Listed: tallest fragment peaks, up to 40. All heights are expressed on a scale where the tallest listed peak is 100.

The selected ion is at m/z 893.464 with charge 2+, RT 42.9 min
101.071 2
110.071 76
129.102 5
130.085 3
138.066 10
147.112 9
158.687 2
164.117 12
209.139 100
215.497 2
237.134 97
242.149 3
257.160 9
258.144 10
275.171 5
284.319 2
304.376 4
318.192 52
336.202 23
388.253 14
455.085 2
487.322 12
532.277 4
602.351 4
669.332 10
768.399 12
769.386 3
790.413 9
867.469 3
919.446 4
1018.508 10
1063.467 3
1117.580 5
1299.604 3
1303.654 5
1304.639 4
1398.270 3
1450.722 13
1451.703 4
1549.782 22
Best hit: HVVFGEVVEGMDVLQK
How sure: confident, 99%
Chemical formula: C80H128N20O24S; Monoisotopic mass: 1784.9131 Da; Cleavages seen: 12 of 15; Observed mass: 1784.913 Da; Residues the ladder does not order: H1-V2, G5-E6, G10-M11
Assignments: 147.112 is y1, 275.171 is y2, 388.253 is y3, 487.322 is y4, 602.351 is y5, 790.413 is y7, 919.446 is y8, 1018.508 is y9, 1117.580 is y10, 1303.654 is y12, 1450.722 is y13, 1549.782 is y14, 237.134 is b2, 336.202 is b3, 669.332 is b6, 768.399 is b7, 867.469 is b8, 1299.604 is b12, 129.102 is y1-H2O, 130.085 is y1-NH3, 257.160 is y2-H2O, 258.144 is y2-NH3, 318.192 is b3-H2O, 209.139 is a2, 242.149 is internal LQ, 101.071 is imm. Q, 110.071 is imm. H

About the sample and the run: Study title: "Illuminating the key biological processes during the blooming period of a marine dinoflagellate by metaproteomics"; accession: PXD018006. Sample origin: Prorocentrum donghaiense. Sample conditions: material: cells (field phytoplankton); setting: coastal sea, dinoflagellate bloom area; extract: tryptic peptides, high-pH reversed-phase fraction. Enzyme: trypsin. Fragmentation by HCD; spectra measured on Q Exactive HF.